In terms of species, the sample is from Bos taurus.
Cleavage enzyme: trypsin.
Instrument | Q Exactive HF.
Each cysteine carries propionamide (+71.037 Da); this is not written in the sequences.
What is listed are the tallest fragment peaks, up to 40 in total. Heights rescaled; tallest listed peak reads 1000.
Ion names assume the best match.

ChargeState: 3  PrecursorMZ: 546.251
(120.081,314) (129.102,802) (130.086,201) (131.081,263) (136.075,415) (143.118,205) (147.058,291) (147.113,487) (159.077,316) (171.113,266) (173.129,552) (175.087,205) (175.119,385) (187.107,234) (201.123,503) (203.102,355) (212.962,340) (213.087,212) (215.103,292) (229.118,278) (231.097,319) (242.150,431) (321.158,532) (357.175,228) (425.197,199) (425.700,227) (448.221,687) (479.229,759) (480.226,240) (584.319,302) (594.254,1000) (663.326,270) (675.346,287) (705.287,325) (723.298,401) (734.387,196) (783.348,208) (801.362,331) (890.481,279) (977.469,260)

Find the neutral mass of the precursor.
Taking the proton mass 1.00728 off the m/z and then multiplying by 3 gives 1635.731 Da.

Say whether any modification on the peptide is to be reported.
No reportable modification.

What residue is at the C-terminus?
Lysine (K)

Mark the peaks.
[(147.113, "y1"), (321.158, "y2"), (479.229, "y4"), (594.254, "y5"), (723.298, "y6"), (215.103, "b2"), (801.362, "b7"), (129.102, "y1-H2O"), (130.086, "y1-NH3"), (705.287, "y6-H2O"), (783.348, "b7-H2O"), (187.107, "a2"), (357.175, "DIQ internal")]

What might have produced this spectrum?
VDIQTEDLEDGTCK (very strong, 99%)